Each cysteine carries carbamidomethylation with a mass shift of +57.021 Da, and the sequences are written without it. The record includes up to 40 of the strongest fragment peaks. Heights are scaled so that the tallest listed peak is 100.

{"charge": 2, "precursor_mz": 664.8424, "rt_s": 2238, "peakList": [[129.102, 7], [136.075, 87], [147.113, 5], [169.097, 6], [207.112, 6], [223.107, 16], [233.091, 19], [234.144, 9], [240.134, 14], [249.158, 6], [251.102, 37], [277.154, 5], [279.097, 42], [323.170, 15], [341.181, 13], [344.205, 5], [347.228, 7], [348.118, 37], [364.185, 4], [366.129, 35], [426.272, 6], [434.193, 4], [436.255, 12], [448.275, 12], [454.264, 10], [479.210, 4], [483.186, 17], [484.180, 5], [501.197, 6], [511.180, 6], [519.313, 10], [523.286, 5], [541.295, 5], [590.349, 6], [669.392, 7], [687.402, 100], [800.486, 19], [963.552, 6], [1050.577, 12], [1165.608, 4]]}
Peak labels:
- y1 +K, 147.113
- y2 +S, 234.144
- y3 +L, 347.228
- y4 +T, 448.275
- y5 +A, 519.313
- y6 +A, 590.349
- y7 +P, 687.402
- y7²⁺, 344.205
- y8 +L, 800.486
- y9 +Y, 963.552
- y10 +S, 1050.577
- y11 +D, 1165.608
- b2 +YD, 279.097
- b3 +S, 366.129
- y1-H2O, 129.102
- y7-H2O, 669.392
- b3-H2O, 348.118
- b4-H2O, 511.180
- a2, 251.102
- int. PA, 169.097
- int. PAA, 240.134
- int. YL-CO, 249.158
- int. YL, 277.154
- int. PAAT, 341.181
- int. SYL, 364.185
- int. PAATL, 454.264
- int. DSYL, 479.210
- int. PAATLS, 541.295
- immonium Y, 136.075
Peptide candidates: {"YDSYLPAATLSK": "99%"}
Formula: C61H93N13O20
Calculated monoisotopic mass: 1327.6660 Da
Cleavages seen: 11 of 11
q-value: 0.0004
Order taken from the database: none

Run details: Digestion: trypsin. Acquisition: HCD on Q Exactive.